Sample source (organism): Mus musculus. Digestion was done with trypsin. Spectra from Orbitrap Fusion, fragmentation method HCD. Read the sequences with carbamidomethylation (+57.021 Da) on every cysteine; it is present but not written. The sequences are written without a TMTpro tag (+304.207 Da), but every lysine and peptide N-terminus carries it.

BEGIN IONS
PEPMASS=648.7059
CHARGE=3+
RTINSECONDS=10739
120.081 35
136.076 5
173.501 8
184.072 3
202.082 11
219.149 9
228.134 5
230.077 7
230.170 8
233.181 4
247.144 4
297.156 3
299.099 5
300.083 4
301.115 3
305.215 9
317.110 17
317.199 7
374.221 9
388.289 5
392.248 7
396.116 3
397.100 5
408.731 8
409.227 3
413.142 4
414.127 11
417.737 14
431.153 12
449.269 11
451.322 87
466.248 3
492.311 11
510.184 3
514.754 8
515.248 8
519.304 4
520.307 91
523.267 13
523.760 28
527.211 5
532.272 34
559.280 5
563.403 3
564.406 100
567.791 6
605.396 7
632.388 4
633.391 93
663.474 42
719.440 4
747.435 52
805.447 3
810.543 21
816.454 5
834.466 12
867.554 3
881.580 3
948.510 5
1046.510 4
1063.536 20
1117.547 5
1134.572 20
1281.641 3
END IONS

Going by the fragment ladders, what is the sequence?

The uncharged mass of the precursor at m/z 648.7059 (3+) is 1943.096 Da.

y fragments, read from the C-terminus, starting with one water and one proton (19.018):
y1 451.322: +432.304 = K(+304.21)
y2 564.406: +113.084 = L/I
y3 663.474: +99.068 = V
y4 810.543: +147.069 = F
y5 881.580: +71.037 = A
Mass difference, last y ion to MH+: 1062.52 = an unread stretch

b ladder as read from the N-terminus, with a proton (1.007) as the base:
b1 392.248: +391.241 = S with the terminal +304.21
b2 449.269: +57.021 = G
b3 520.307: +71.038 = A
b4 633.391: +113.084 = L/I
b5 747.435: +114.044 = N
b6 834.466: +87.031 = S
b7 948.510: +114.044 = N
b8 1063.536: +115.026 = D
b9 1134.572: +71.036 = A
b10 1281.641: +147.069 = F
From the last b ion to the whole peptide (MH+ - H2O): 644.45 = an unread stretch

Peptide matched to the spectrum: SGALNSNDAFVLK, computed mass 1943.097 Da. Caveat: nothing in these steps tells L from I.

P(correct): 99%
Fragment ions: 120.081 Imm-F | 184.072 internal-NS-H2O | 202.082 internal-NS | 219.149 internal-FV-CO | 228.134 internal-LN | 230.077 internal-ND | 247.144 internal-FV | 299.099 internal-SND-H2O | 301.115 internal-NDA | 305.215 whole tag | 317.110 internal-SND | 392.248 b1 | 431.153 internal-NSND | 449.269 b2 | 451.322 y1 | 492.311 a3 | 520.307 b3 | 564.406 y2 | 605.396 a4 | 633.391 b4 | 663.474 y3 | 719.440 a5 | 747.435 b5 | 810.543 y4 | 816.454 b6-H2O | 834.466 b6 | 881.580 y5 | 948.510 b7 | 1046.510 b8-NH3 | 1063.536 b8 | 1117.547 b9-NH3 | 1134.572 b9 | 1281.641 b10